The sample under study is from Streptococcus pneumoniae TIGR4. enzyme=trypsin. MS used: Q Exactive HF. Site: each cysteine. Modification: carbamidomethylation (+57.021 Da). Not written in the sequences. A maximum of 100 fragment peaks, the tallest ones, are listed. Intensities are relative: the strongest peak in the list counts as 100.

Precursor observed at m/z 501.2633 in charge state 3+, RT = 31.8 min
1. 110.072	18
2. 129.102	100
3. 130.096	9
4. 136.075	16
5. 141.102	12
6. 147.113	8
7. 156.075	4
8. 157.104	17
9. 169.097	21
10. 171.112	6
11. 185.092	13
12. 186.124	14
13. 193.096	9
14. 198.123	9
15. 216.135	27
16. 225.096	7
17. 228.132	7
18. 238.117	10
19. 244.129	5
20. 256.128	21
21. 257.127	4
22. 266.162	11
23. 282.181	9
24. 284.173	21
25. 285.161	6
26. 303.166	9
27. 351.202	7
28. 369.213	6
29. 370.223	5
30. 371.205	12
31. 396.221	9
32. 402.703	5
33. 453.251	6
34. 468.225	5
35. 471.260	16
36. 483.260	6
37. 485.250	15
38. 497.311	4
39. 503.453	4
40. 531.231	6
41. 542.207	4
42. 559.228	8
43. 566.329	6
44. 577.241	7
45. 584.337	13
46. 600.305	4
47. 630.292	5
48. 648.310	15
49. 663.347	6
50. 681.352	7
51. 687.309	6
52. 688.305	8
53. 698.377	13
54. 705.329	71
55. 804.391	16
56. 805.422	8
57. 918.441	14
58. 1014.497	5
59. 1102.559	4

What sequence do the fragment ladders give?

The 3+ precursor at m/z 501.2633 corresponds to a neutral mass of 1500.768 Da.

y series, reading in from the C-terminus, initial value water plus a proton (19.018):
y1 147.113: +128.095 = K
y2 284.173: +137.060 = H
y3 371.205: +87.032 = S
y4 485.250: +114.045 = N
y5 648.310: +163.060 = Y
y6 705.329: +57.019 = G
y7 804.391: +99.062 = V
y8 918.441: +114.050 = N
y10 1102.559: +184.118 = a gap that fits A + L/I (order open)
Delta mass, final y ion to intact peptide (MH+): 399.22 = residues left unassigned

Stepping through the b ions from the N-terminus, beginning from a proton (1.007):
b2 216.135: +215.128 = a gap that fits K + S (order open)
b3 303.166: +87.031 = S
b5 471.260: +168.094 = a gap that fits A + P (order open)
b6 584.337: +113.077 = L/I
b7 698.377: +114.040 = N

Given the precursor mass, the b ion at 303.166 and the y ion at 1102.559 break bonds that are 97.06 apart: P
Given the precursor mass, the b ion at 471.260 and the y ion at 1102.559 break bonds that are 71.04 apart: A

What the steps support is {215.128}SPALNVGYNSHK; they leave the rest open. Each L may be isoleucine.

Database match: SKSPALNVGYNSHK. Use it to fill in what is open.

215.128 = SK (calculated 215.127)
Peptide mass: 1500.768 Da (calculated).

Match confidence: 99%
Peak identities: 110.07 is Imm-H, 129.10 is y1-H2O, 136.08 is Imm-Y, 141.10 is internal PA-CO, 147.11 is y1, 169.10 is internal PA, 185.09 is internal SP, 198.12 is b2-H2O, 216.14 is b2, 225.10 is internal SH, 228.13 is internal LN, 238.12 is internal SPA-H2O, 256.13 is internal SPA, 266.16 is y2-H2O, 282.18 is internal PAL, 284.17 is y2, 285.16 is b3-H2O, 303.17 is b3, 369.21 is internal SPAL, 371.21 is y3, 396.22 is internal PALN, 402.70 is y7++, 453.25 is b5-H2O, 468.23 is y4-NH3, 471.26 is b5, 485.25 is y4, 566.33 is b6-H2O, 584.34 is b6, 600.31 is y11++, 630.29 is y5-H2O, 648.31 is y5, 681.35 is b7-NH3, 687.31 is y6-H2O, 688.31 is y6-NH3, 698.38 is b7, 705.33 is y6, 804.39 is y7, 918.44 is y8, 1014.50 is y9-NH3, 1102.56 is y10